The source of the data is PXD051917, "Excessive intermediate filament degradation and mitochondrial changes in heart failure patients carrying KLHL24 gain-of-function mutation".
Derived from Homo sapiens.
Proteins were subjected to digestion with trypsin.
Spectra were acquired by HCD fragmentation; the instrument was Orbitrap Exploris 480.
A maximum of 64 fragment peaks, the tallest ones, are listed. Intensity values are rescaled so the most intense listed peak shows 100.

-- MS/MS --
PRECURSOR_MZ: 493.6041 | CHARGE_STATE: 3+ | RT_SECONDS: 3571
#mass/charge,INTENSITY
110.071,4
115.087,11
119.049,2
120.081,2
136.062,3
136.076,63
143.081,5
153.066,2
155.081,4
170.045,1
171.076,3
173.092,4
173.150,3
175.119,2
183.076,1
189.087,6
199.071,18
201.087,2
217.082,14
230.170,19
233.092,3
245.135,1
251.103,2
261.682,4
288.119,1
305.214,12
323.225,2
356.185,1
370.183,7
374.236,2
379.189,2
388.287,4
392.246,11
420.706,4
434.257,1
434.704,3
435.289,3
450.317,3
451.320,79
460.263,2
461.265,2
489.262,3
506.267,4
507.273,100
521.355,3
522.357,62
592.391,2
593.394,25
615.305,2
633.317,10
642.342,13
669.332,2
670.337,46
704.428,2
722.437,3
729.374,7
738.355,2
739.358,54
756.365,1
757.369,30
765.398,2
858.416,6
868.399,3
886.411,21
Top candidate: [TMTpro]-SDYSEAAK[TMTpro] (99%)
Modifications: a TMTpro tag on the N-terminus and a TMTpro tag on K8
Precursor mass error: -0.3 ppm
Backbone bonds with an ion: 7 of 7
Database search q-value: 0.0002
Residues whose order the peaks leave open: none
What each peak is: 451.320 (y1 +K[TMTpro]), 522.357 (y2 +A), 261.682 (y2++), 593.394 (y3 +A), 722.437 (y4 +E), 392.246 (b1 +[TMTpro]-S), 507.273 (b2 +D), 670.337 (b3 +Y), 757.369 (b4 +S), 886.411 (b5 +E), 704.428 (y4-H2O), 489.262 (b2-H2O), 739.358 (b4-H2O), 868.399 (b5-H2O), 642.342 (a3), 729.374 (a4), 858.416 (a5), 115.087 (int. AA-CO), 143.081 (int. AA), 173.092 (int. EA-CO), 183.076 (int. EA-H2O), 189.087 (int. SE-CO), 199.071 (int. SE-H2O), 201.087 (int. EA), 217.082 (int. SE), 233.092 (int. YS-H2O), 251.103 (int. YS), 288.119 (int. SEA), 136.076 (Y immonium), 305.214 (cleaved tag)